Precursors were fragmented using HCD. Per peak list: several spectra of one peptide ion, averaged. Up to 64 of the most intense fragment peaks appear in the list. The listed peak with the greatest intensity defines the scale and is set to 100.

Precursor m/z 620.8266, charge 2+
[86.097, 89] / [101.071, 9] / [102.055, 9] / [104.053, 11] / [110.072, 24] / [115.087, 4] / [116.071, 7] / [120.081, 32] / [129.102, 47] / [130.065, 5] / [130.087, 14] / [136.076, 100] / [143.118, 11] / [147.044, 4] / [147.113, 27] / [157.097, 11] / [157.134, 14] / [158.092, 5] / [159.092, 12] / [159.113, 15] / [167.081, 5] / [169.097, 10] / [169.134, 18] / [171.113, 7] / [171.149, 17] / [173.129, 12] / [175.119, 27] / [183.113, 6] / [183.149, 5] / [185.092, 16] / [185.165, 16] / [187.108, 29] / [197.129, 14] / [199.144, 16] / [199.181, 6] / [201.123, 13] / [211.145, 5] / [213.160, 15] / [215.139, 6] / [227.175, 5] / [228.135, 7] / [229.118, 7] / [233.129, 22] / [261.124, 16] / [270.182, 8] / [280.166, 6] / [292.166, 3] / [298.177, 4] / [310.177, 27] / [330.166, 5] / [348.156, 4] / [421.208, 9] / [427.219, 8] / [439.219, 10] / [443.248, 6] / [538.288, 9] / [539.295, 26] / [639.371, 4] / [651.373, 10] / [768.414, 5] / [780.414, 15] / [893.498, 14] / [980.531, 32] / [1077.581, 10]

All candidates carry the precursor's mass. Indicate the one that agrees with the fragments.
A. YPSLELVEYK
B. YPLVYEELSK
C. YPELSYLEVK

A = YPSLELVEYK.

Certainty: high
Peaks accounted for: {"86.097": "L/I immonium", "102.055": "E immonium", "129.102": "y_1-H2O", "130.087": "y_1-NH3", "136.076": "Y immonium", "147.113": "y_1", "157.097": "int. PS-CO", "167.081": "int. PS-H2O", "173.129": "int. SL-CO", "183.113": "int. SL-H2O", "185.092": "int. PS", "185.165": "int. LV-CO", "201.123": "int. SL", "213.160": "int. LV", "229.118": "int. VE", "233.129": "a_2", "261.124": "b_2", "280.166": "int. PSL-H2O", "292.166": "y_2-H2O", "298.177": "int. PSL", "310.177": "y_2", "330.166": "int. SLE", "348.156": "b_3", "421.208": "y_3-H2O", "427.219": "int. PSLE", "439.219": "y_3", "443.248": "int. SLEL", "538.288": "y_4", "539.295": "y_9^2+", "639.371": "int. PSLELV", "651.373": "y_5", "780.414": "y_6", "893.498": "y_7", "980.531": "y_8", "1077.581": "y_9"}